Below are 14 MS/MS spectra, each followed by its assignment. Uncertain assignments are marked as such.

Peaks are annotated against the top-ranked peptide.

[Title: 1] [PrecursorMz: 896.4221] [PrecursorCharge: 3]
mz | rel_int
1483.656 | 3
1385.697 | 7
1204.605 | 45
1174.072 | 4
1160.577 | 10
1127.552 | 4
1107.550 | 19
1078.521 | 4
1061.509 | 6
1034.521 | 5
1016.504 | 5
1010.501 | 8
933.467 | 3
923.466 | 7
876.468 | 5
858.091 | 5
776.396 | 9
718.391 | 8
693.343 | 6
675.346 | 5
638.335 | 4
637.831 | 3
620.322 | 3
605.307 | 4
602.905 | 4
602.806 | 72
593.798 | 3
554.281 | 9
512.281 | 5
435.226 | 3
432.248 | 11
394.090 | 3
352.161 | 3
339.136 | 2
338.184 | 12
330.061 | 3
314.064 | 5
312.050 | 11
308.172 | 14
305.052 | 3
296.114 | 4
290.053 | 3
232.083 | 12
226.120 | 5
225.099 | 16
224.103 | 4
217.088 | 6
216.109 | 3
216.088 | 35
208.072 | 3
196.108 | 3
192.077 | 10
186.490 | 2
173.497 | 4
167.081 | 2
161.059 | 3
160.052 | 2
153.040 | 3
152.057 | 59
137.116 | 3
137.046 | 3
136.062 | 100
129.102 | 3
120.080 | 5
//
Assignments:
immonium F: 120.080
int. PQ: 226.120
b3: 308.172
y5^2: 338.184
y4: 512.281
y9^2: 554.281
y10-H2O^2: 593.798
y10^2: 602.806
b6: 605.307
y5: 675.346
b15-H3PO4^2: 693.343
b7: 718.391
y6: 776.396
b9: 876.468
y7: 923.466
b10: 933.467
y8: 1010.501
b11-H2O: 1016.504
b11: 1034.521
y9: 1107.550
b13-H3PO4: 1160.577
y10: 1204.605
b15-H3PO4: 1385.697
b15: 1483.656
Best hit: LGHPEALSAGTGS[+79.9663]PQPPSFTYAQQR[+10.0083] 0.98
Intensity explained: 43% | Organism: Homo sapiens

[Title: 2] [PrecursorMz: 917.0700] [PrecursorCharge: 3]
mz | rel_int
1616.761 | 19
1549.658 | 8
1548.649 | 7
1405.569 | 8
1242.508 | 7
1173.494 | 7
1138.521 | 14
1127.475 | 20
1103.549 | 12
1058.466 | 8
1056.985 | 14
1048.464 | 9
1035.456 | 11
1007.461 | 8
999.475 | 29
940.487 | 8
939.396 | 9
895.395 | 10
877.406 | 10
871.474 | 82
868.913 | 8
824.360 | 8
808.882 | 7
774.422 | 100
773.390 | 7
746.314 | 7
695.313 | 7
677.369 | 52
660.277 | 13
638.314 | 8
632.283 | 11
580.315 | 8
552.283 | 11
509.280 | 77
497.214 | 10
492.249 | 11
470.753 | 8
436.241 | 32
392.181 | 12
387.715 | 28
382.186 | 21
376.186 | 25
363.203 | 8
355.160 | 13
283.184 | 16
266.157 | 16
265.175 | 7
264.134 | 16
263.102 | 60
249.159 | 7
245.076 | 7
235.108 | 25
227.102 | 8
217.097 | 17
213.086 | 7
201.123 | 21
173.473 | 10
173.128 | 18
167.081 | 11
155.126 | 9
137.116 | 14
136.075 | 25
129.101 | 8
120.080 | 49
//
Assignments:
immonium F: 120.080
immonium Y: 136.075
y1-H2O: 137.116
y1: 155.126
int. DP: 213.086
int. PE: 227.102
a2: 235.108
int. DE: 245.076
b2: 263.102
y2-H2O: 265.175
y2-NH3: 266.157
y2: 283.184
int. PEQ: 355.160
int. PPPA: 363.203
b3: 376.186
int. PFH: 382.186
y7^2: 387.715
int. DIY: 392.181
y8^2: 436.241
y9-H3PO4^2: 470.753
y4-NH3: 492.249
int. DPFH: 497.214
y4: 509.280
y10-H3PO4^2: 552.283
y5: 580.315
y6: 677.369
int. PFHPTD: 695.313
y7: 774.422
y15-H3PO4^2: 808.882
y8: 871.474
b16-H3PO4^2: 939.396
y18-H3PO4^2: 999.475
a8: 1007.461
b8: 1035.456
y18^2: 1048.464
y19-H3PO4^2: 1056.985
y10-H3PO4: 1103.549
y20-H3PO4^2: 1138.521
b13: 1548.649
b13 isotope: 1549.658
y15-H3PO4: 1616.761
Best hit: FDIYDPFHPTDEAYS[+79.9663]PPPAPEQK[+8.0142] 0.99
Intensity explained: 78% | Organism: Homo sapiens

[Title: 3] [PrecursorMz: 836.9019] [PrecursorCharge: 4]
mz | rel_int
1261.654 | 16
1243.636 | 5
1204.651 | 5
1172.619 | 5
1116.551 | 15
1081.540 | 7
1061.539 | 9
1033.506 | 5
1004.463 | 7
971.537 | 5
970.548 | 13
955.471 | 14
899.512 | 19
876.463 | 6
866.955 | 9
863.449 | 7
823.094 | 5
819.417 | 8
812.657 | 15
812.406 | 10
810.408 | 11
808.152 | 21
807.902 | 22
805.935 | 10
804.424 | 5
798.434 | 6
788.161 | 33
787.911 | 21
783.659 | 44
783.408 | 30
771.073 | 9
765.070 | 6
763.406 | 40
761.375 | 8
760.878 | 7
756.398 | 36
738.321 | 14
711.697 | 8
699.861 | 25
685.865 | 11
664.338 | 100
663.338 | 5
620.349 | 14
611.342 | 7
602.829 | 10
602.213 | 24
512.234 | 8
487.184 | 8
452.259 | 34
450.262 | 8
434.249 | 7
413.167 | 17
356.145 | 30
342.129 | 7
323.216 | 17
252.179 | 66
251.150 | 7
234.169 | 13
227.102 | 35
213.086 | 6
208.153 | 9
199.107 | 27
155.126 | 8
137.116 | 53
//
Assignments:
y1-H2O: 137.116
y1: 155.126
a2: 199.107
int. AK[+8.0142]: 208.153
int. PD: 213.086
b2: 227.102
y2-H2O: 234.169
int. LH: 251.150
y2: 252.179
y3: 323.216
int. PDE: 342.129
b3: 356.145
int. PDEA: 413.167
y4-H2O: 434.249
y8^2: 450.262
y4: 452.259
b4: 487.184
b5: 602.213
y12-H3PO4^2: 620.349
y6: 664.338
b12^2: 699.861
b6: 738.321
b13^2: 756.398
y7: 763.406
b14^2: 805.935
precursor-H3PO4^4: 812.406
precursor-H3PO4^4 isotope: 812.657
b15^2: 863.449
y8: 899.512
b17-H3PO4^2: 955.471
y9: 970.548
y9 isotope: 971.537
b17^2: 1004.463
b9: 1061.539
b11-H2O: 1243.636
b11: 1261.654
Best hit: PEEMDK[+8.0142]PLISLHLVDS[+79.9663]DSS[+79.9663]LAK[+8.0142]VPDEAPK[+8.0142] 0.50 / PEEMDK[+8.0142]PLISLHLVDS[+79.9663]DS[+79.9663]SLAK[+8.0142]VPDEAPK[+8.0142] 0.45
Organism: Homo sapiens

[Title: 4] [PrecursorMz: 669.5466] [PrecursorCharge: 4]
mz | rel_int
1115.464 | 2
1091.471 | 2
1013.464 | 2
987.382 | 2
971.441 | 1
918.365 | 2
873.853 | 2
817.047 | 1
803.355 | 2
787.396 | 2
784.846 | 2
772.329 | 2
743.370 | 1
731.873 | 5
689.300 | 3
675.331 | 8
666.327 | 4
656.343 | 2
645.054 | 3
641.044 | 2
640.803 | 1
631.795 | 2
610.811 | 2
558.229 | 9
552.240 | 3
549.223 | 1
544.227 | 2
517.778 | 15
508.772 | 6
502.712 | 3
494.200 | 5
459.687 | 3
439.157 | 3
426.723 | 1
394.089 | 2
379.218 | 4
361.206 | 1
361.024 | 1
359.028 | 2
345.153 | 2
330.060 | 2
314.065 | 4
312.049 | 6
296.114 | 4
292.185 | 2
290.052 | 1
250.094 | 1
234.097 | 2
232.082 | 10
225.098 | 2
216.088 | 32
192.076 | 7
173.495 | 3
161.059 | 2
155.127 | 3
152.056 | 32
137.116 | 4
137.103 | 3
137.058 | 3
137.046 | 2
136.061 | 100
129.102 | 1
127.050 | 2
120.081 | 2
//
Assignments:
immonium F: 120.081
y1-H2O: 137.116
y1: 155.127
y2: 292.185
b6^2: 345.153
y3-H2O: 361.206
y3: 379.218
b4: 439.157
b8^2: 459.687
b9-H3PO4^2: 494.200
y8-H2O^2: 508.772
y8^2: 517.778
b5: 552.240
b10-H3PO4^2: 558.229
y10^2: 610.811
precursor-H3PO4^4: 645.054
y11-H2O^2: 666.327
y11^2: 675.331
b6: 689.300
y12^2: 731.873
b14-H3PO4^2: 772.329
y13-NH3^2: 787.396
b8: 918.365
b9-H3PO4: 987.382
y17-H3PO4^2: 1013.464
b18^2: 1091.471
b10-H3PO4: 1115.464
Best hit: [+42.0106]-SGDHLHNDS[+79.9663]QIEADFR[+10.0083]LNDSHK[+8.0142] 0.99
Intensity explained: 28% | Organism: Homo sapiens

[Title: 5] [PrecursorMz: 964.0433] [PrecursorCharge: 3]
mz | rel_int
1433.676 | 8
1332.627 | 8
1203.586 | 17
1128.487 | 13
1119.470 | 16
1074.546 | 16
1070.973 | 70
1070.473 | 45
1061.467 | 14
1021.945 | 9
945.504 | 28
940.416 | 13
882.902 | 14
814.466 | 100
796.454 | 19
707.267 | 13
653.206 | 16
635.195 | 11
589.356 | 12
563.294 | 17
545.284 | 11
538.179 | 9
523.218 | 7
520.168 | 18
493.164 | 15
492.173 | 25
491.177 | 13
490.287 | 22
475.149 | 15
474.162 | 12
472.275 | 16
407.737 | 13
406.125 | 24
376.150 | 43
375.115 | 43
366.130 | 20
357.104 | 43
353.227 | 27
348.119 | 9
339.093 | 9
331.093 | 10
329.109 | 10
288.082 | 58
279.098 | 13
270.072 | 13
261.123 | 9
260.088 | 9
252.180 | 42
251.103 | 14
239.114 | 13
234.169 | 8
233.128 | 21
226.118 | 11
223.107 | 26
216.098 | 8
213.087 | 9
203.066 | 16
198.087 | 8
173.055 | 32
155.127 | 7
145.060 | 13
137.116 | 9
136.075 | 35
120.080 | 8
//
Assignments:
immonium F: 120.080
immonium Y: 136.075
y1-H2O: 137.116
a2: 145.060
y1: 155.127
b2: 173.055
int. DS: 203.066
int. DP: 213.087
int. SY-CO: 223.107
int. PQ: 226.118
int. PY-CO: 233.128
y2-H2O: 234.169
int. HT: 239.114
int. SY: 251.103
y2: 252.180
a3: 260.088
int. PY: 261.123
b3-H2O: 270.072
int. YD: 279.098
b3: 288.082
int. DSY-H2O: 348.119
y3: 353.227
b4-H2O: 357.104
int. DSY: 366.130
b4: 375.115
int. YDP: 376.150
y7^2: 407.737
y4-H2O: 472.275
y4: 490.287
int. DPYD: 491.177
b5-H2O: 520.168
int. PYDF: 523.218
b5: 538.179
int. PQVHT: 563.294
y5: 589.356
b6-H2O: 635.195
b6: 653.206
y7-H2O: 796.454
y7: 814.466
y15-H3PO4^2: 882.902
y16-H3PO4^2: 940.416
y8: 945.504
y17-H3PO4^2: 1021.945
y18-H3PO4^2: 1070.473
y18-H3PO4^2 isotope: 1070.973
y9: 1074.546
y18^2: 1119.470
y10: 1203.586
y11: 1332.627
y12: 1433.676
Best hit: DGDSYDPYDFS[+79.9663]DTEEEMPQVHTPK[+8.0142] 0.95
Intensity explained: 85% | Organism: Homo sapiens

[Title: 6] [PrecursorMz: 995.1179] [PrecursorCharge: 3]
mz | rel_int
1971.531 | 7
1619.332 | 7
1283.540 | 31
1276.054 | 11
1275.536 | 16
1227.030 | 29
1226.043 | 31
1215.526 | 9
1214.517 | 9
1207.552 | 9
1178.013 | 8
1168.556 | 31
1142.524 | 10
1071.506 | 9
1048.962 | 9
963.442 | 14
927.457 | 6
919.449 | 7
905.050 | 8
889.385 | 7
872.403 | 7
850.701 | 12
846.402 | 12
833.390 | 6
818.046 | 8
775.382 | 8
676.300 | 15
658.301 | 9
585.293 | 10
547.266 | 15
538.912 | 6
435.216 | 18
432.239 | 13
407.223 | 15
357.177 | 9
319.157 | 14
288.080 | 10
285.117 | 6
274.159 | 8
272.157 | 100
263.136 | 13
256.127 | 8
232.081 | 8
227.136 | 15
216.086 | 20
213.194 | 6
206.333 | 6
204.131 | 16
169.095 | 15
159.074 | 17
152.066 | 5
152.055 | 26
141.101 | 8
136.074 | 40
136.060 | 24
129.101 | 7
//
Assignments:
y1-H2O: 129.101
immonium Y: 136.074
int. PA-CO: 141.101
b2: 159.074
int. PA: 169.095
y2: 204.131
int. PAS: 256.127
b3: 272.157
y3: 319.157
int. PAST: 357.177
a4: 407.223
y4: 432.239
b4: 435.216
y5: 547.266
b6-H2O: 585.293
y6-H2O: 658.301
y6: 676.300
y7: 775.382
y8: 846.402
y10: 1071.506
y11: 1168.556
y23-H3PO4^2: 1226.043
Best hit: TGLYPASTVC[+57.0215]PTREDS[+79.9663]PPQAVEDLDGK 0.45 / TGLYPAS[+79.9663]TVC[+57.0215]PTREDSPPQAVEDLDGK 0.30 / TGLYPAST[+79.9663]VC[+57.0215]PTREDSPPQAVEDLDGK 0.10
Organism: Homo sapiens

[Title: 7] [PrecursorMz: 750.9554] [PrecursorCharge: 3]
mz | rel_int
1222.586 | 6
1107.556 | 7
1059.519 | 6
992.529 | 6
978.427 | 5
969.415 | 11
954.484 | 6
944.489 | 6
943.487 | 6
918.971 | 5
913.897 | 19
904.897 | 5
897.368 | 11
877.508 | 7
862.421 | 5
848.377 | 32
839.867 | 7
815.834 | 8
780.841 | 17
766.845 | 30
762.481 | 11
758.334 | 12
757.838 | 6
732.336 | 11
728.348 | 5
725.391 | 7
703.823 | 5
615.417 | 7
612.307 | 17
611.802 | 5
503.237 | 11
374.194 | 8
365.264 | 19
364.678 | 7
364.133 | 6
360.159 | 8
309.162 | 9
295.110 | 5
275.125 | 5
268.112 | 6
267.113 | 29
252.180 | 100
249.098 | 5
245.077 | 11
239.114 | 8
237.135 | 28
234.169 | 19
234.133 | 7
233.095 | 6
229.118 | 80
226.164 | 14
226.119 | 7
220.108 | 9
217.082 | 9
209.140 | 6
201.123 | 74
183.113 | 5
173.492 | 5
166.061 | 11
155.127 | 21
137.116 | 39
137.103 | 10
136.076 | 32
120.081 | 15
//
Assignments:
immonium F: 120.081
immonium Y: 136.076
y1-H2O: 137.116
y1: 155.127
a2: 201.123
b2: 229.118
y2-H2O: 234.169
y2: 252.180
int. MY-CO: 267.113
int. MY-CO isotope: 268.112
int. MY: 295.110
b3: 360.159
y3: 365.264
y10^2: 611.802
y5: 615.417
y12-H3PO4^2: 703.823
y13-H3PO4^2: 732.336
y6: 762.481
y14-H3PO4^2: 815.834
y7: 877.508
y15-H3PO4^2: 897.368
y8: 992.529
y9: 1107.556
y10: 1222.586
Best hit: VEMYS[+79.9663]GS[+79.9663]DDDDDFNK[+8.0142]LPK[+8.0142] 0.98
Intensity explained: 58% | Organism: Homo sapiens

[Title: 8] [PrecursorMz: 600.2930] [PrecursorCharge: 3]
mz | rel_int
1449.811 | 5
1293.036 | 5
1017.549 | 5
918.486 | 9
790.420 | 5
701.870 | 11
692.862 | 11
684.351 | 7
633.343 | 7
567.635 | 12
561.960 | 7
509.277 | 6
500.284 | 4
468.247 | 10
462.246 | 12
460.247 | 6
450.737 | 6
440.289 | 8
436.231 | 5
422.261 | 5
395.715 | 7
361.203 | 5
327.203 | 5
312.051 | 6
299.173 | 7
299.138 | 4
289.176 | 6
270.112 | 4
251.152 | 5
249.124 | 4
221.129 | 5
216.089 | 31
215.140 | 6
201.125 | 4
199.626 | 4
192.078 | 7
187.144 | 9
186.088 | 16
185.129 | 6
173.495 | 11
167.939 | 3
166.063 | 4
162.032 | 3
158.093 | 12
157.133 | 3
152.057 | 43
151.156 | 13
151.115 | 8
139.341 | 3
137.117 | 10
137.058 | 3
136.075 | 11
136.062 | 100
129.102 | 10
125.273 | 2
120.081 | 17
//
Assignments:
immonium F: 120.081
a2: 158.093
y1: 185.129
b2: 186.088
y5^2: 289.176
b3: 299.173
y3: 327.203
y7^2: 361.203
y8-H3PO4^2: 395.715
b4: 436.231
y4: 440.289
y10-H3PO4^2: 509.277
precursor-H3PO4^3: 567.635
y12-H3PO4^2: 633.343
b6: 684.351
y13-H3PO4^2: 701.870
y8-H3PO4: 790.420
y9-H3PO4: 918.486
y10-H3PO4: 1017.549
Best hit: NAIHTFVQS[+79.9663]GSHLAAR[+10.0083] 0.85 / NAIHTFVQSGS[+79.9663]HLAAR[+10.0083] 0.10
Intensity explained: 29% | Organism: Homo sapiens

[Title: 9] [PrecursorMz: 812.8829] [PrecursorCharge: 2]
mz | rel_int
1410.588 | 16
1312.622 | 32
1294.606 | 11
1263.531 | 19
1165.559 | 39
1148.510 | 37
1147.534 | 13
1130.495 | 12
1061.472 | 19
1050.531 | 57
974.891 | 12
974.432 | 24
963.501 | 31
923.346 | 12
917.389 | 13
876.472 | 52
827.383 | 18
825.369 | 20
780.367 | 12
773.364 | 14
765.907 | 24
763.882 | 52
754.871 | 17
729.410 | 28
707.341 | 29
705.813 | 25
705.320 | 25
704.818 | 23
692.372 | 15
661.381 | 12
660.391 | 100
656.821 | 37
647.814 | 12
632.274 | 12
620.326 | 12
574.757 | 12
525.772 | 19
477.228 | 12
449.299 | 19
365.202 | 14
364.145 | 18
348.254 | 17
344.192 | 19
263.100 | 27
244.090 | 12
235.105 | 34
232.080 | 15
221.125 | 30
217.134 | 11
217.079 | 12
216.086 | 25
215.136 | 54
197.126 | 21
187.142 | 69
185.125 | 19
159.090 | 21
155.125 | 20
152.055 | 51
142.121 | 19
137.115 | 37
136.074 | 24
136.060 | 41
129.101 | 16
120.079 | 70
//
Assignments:
immonium F: 120.079
y1-H2O: 137.115
y1: 155.125
a2: 187.142
b2-H2O: 197.126
b2: 215.136
int. SF: 235.105
int. FD: 263.100
b3-H2O: 344.192
y3: 348.254
int. TFD: 364.145
y7-H3PO4^2: 365.202
y4: 449.299
b4: 477.228
y10-H3PO4^2: 525.772
y10^2: 574.757
y11^2: 632.274
y12-H3PO4^2: 656.821
y6: 660.391
y12^2: 705.813
y13-H3PO4^2: 707.341
y7-H3PO4: 729.410
precursor-H3PO4^2: 763.882
y7: 827.383
y8-H3PO4: 876.472
y9-H3PO4: 963.501
y8: 974.432
y10-H3PO4: 1050.531
y9: 1061.472
y10-H2O: 1130.495
y10: 1148.510
y11-H3PO4: 1165.559
y11: 1263.531
y12-H3PO4: 1312.622
y12: 1410.588
Best hit: LTFDSSFS[+79.9663]PNTGK[+8.0142]K[+8.0142] 0.99
Intensity explained: 67% | Organism: Homo sapiens

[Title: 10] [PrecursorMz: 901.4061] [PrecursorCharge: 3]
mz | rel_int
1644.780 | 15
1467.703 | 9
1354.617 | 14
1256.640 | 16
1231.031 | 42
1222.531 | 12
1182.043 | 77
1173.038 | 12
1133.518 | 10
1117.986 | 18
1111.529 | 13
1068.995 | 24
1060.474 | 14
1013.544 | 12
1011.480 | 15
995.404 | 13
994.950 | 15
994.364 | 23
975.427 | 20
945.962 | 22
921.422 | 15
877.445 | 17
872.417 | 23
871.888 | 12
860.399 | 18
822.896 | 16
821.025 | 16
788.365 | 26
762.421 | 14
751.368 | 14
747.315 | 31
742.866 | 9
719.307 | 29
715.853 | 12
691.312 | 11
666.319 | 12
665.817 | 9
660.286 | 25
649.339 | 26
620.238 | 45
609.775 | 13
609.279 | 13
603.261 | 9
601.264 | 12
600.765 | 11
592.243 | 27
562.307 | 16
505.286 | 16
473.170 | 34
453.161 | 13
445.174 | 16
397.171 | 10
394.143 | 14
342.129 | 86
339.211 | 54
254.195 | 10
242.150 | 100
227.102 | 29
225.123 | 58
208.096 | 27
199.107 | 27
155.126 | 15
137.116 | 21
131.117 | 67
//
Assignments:
y1-H2O: 137.116
y1: 155.126
int. PE-CO: 199.107
b2-NH3: 225.123
int. PE: 227.102
b2: 242.150
int. PED: 342.129
int. DMF: 394.143
int. PEDM: 473.170
y5-H3PO4: 505.286
y6-H3PO4: 562.307
y5: 603.261
int. PEDMF: 620.238
y7-H3PO4: 649.339
y6: 660.286
int. PEDMFV: 719.307
y7: 747.315
y8-H3PO4: 762.421
y21^3: 821.025
y15-H3PO4^2: 822.896
y8: 860.399
y15^2: 871.888
y9-H3PO4: 877.445
y16^2: 921.422
y17-H3PO4^2: 945.962
y9: 975.427
y17^2: 994.950
y18-H3PO4^2: 1011.480
y10-H3PO4: 1013.544
y18^2: 1060.474
y19-H3PO4^2: 1068.995
y10: 1111.529
y19^2: 1117.986
b20-H2O^2: 1133.518
b21-H2O^2: 1182.043
y21^2: 1231.031
y12-H3PO4: 1256.640
y12: 1354.617
y13: 1467.703
y15-H3PO4: 1644.780
Best hit: IQPEDMFVC[+57.0215]DINEK[+8.0142]DISGPSPS[+79.9663]K[+8.0142] 0.60 / IQPEDMFVC[+57.0215]DINEK[+8.0142]DISGPS[+79.9663]PSK[+8.0142] 0.40
Organism: Homo sapiens

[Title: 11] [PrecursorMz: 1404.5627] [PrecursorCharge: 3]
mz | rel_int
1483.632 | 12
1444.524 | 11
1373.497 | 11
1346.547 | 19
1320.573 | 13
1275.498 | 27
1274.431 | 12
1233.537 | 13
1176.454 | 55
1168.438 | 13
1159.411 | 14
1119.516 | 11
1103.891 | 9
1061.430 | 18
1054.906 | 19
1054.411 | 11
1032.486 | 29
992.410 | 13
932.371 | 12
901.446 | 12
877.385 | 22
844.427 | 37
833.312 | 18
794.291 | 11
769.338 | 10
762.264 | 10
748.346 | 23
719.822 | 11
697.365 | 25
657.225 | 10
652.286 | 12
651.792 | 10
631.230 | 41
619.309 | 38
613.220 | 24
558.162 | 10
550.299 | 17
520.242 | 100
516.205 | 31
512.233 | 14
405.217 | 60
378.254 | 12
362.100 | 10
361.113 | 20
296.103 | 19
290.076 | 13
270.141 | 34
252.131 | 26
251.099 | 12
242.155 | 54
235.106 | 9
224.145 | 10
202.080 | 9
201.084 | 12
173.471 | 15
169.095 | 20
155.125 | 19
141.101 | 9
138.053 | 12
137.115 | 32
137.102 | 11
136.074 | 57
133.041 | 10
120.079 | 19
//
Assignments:
immonium F: 120.079
immonium C(cam): 133.041
immonium Y: 136.074
y1-H2O: 137.115
int. PA-CO: 141.101
y1: 155.125
int. PA: 169.095
int. AE: 201.084
int. SN: 202.080
y2-H2O: 224.145
int. YA: 235.106
y2: 242.155
int. SY: 251.099
int. PAT-H2O: 252.131
int. PAT: 270.141
int. EC[+57.0215]: 290.076
int. AEC[+57.0215]: 361.113
int. MDD: 362.100
b3: 378.254
y3: 405.217
int. PATMD: 516.205
y4: 520.242
b5: 550.299
y5: 619.309
int. PATMDD: 631.230
b12-H2O^2: 651.792
b12-NH3^2: 652.286
b6: 697.365
y6: 748.346
b14-NH3^2: 769.338
b7: 844.427
y7: 877.385
b8: 901.446
y8: 992.410
b9: 1032.486
y19-H3PO4^2: 1054.411
y19-H3PO4^2 isotope: 1054.906
y9-H3PO4: 1061.430
b10: 1119.516
y9: 1159.411
y10-H3PO4: 1176.454
b11: 1233.537
y10: 1274.431
y11-H3PO4: 1275.498
b12: 1320.573
y12-H3PO4: 1346.547
y11: 1373.497
y12: 1444.524
b13: 1483.632
Best hit: K[+8.0142]QLGDFFGMSNSYAEC[+57.0215]YPATMDDMAVDS[+79.9663]DEEVDYSK[+8.0142] 0.99
Intensity explained: 85% | Organism: Homo sapiens

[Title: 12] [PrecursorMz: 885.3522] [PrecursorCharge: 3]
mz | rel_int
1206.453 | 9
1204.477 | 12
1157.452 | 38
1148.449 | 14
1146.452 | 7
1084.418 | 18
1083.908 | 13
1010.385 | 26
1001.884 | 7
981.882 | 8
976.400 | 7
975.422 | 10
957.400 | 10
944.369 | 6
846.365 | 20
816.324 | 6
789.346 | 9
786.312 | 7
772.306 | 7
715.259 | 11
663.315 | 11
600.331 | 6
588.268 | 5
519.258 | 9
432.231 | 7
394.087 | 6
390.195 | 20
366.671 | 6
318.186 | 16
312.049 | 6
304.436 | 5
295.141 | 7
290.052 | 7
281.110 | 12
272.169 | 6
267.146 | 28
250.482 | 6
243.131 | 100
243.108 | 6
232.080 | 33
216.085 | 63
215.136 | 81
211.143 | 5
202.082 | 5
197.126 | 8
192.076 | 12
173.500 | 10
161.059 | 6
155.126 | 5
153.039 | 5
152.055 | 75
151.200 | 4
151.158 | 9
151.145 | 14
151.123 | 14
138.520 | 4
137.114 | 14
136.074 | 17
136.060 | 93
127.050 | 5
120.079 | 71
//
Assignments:
immonium F: 120.079
immonium Y: 136.074
y1-H2O: 137.114
y1: 155.126
int. SN: 202.082
a2: 215.136
b2: 243.131
y5-NH3^2: 295.141
y2: 318.186
y7-H3PO4^2: 366.671
b3: 390.195
y3: 432.231
y4: 519.258
y5-H2O: 588.268
y6: 663.315
y16-H3PO4^2: 786.312
y8-H3PO4: 789.346
y9-H3PO4: 846.365
y9: 944.369
y10-H3PO4: 975.422
y19-H3PO4^2: 981.882
y20-H3PO4^2: 1010.385
y21-H3PO4^2: 1083.908
y21-H3PO4^2 isotope: 1084.418
y22-H3PO4^2: 1157.452
y13-H3PO4: 1204.477
y22^2: 1206.453
Best hit: LEFFGFEDHETGGDEGGS[+79.9663]GSSNYK[+8.0142] 0.80 / LEFFGFEDHETGGDEGGSGS[+79.9663]SNYK[+8.0142] 0.15
Organism: Homo sapiens

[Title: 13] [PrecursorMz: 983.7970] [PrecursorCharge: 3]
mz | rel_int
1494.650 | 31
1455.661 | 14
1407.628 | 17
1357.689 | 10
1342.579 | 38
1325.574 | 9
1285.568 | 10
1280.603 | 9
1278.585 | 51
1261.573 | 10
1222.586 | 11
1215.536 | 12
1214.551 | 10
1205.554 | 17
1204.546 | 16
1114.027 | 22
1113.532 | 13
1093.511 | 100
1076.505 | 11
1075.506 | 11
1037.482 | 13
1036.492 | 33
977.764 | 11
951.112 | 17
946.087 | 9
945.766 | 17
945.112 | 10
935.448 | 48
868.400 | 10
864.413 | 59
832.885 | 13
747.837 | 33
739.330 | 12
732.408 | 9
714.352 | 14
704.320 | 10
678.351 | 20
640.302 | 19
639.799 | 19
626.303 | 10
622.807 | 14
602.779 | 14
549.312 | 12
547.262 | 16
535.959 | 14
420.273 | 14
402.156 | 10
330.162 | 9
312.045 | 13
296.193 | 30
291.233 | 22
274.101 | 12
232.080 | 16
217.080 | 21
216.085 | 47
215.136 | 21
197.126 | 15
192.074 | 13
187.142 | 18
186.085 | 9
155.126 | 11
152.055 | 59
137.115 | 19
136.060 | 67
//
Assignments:
y1-H2O: 137.115
y1: 155.126
int. GQ: 186.085
a2: 187.142
b2-H2O: 197.126
b2: 215.136
int. SE: 217.080
int. SEG: 274.101
y2: 291.233
b3-H2O: 296.193
int. TVE: 330.162
int. SEGQ: 402.156
y3: 420.273
y10^2: 547.262
y4: 549.312
y11-NH3^2: 602.779
b12-H3PO4^2: 622.807
b6-H3PO4: 626.303
y12^2: 639.799
y12^2 isotope: 640.302
y5: 678.351
y13^2: 704.320
y14-NH3^2: 739.330
y14^2: 747.837
y16^2: 832.885
y7: 864.413
y17^2: 868.400
y8: 935.448
y26^3: 946.087
precursor-H3PO4^3: 951.112
precursor-H2O^3: 977.764
y9: 1036.492
y9 isotope: 1037.482
y10-H2O: 1075.506
y10-NH3: 1076.505
y10: 1093.511
y21^2: 1113.532
y21^2 isotope: 1114.027
y11-NH3: 1204.546
y11-NH3 isotope: 1205.554
b10: 1214.551
b10 isotope: 1215.536
y12-NH3: 1261.573
y12: 1278.585
b11: 1285.568
b12-NH3: 1325.574
b12: 1342.579
b13-H3PO4: 1357.689
y13: 1407.628
b13: 1455.661
y14: 1494.650
Best hit: LTVENS[+79.9663]PK[+8.0142]QEAGISEGQGTAGEEEEK[+8.0142]K[+8.0142] 0.98
Intensity explained: 77% | Organism: Homo sapiens

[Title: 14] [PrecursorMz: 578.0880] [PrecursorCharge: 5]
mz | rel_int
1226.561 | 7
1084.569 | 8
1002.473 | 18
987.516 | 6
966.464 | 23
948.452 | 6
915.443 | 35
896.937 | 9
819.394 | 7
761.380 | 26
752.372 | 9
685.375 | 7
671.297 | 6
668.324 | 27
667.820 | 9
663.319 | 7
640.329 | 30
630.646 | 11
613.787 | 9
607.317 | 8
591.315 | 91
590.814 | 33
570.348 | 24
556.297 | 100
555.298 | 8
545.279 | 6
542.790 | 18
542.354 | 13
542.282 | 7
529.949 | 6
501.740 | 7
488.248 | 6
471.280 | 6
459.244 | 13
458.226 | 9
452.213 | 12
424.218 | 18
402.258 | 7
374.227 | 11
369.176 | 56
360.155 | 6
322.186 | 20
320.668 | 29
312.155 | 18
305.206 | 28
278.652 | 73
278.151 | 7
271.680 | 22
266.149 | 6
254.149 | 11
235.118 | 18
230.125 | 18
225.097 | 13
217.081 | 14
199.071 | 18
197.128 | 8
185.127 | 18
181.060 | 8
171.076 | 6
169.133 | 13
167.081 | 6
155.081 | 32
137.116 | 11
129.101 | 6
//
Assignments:
y1: 185.127
b2-H2O: 199.071
b2: 217.081
y3^2: 230.125
int. VPG: 254.149
y4^2: 278.652
int. PAK[+8.0142]: 305.206
b3-H2O: 312.155
y2: 322.186
int. PFD: 360.155
int. PGVD: 369.176
y7^2: 458.226
y3: 459.244
y8^2: 501.740
y4: 556.297
int. PVVSHS: 607.317
y10^2: 613.787
y17^3: 630.646
y11^2: 663.319
int. PAK[+8.0142]S[+79.9663]PV: 668.324
y13-H2O^2: 752.372
y13^2: 761.380
y16^2: 896.937
y7: 915.443
y8: 1002.473
y10: 1226.561
Best hit: ESIPAK[+8.0142]S[+79.9663]PVPGVDPVVSHSPFDPHHR[+10.0083] 0.85
Intensity explained: 51% | Organism: Homo sapiens

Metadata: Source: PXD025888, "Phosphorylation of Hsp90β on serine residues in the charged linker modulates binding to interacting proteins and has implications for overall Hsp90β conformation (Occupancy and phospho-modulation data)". Source organism: Homo sapiens. Instrument | Orbitrap Fusion.